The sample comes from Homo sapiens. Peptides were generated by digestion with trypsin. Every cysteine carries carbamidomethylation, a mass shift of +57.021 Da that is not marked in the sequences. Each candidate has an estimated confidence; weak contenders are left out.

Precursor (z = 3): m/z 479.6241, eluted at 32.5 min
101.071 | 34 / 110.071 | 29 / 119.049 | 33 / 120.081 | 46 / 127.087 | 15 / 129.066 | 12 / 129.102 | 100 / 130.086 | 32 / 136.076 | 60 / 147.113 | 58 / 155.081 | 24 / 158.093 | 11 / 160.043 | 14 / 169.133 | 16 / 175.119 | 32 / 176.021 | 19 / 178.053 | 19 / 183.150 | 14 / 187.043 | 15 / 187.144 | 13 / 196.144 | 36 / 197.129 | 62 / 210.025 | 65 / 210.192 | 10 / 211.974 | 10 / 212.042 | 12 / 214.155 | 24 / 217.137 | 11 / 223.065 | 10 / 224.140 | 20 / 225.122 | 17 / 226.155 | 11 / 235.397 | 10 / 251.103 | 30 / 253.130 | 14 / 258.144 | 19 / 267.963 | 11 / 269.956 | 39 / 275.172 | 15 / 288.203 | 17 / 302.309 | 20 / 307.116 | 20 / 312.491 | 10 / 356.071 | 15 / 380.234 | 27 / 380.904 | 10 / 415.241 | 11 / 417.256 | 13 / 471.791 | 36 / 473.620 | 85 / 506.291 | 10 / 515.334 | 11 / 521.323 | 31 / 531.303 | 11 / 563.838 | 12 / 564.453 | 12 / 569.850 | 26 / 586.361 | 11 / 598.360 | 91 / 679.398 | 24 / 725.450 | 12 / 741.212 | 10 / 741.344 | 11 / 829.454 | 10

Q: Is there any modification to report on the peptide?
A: No reportable modification.

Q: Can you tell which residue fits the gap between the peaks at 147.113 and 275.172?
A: The two peaks differ by 128.059; this matches glutamine (Q), residue mass 128.059.

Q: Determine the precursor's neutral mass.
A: Mass (neutral) 1435.850 Da, computed as (m/z − 1.00728) × 3.

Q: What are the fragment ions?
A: 147.113 = y1 +K, 275.172 = y2 +Q, 586.361 = y5 +PLT, 471.791 = y8(2+) +LRS, 521.323 = y9(2+) +V, 569.850 = y10(2+) +P, 380.234 = y10(3+), 598.360 = y11(2+) +G, 129.102 = y1-H2O, 130.086 = y1-NH3, 258.144 = y2-NH3, 224.140 = b2-H2O, 225.122 = b2-NH3, 417.256 = b8-H2O(2+), 101.071 = a1, 214.155 = a2, 473.620 = p-H2O(3+)

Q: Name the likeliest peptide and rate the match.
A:
1. QLGPVLRSPLTQK: 0.99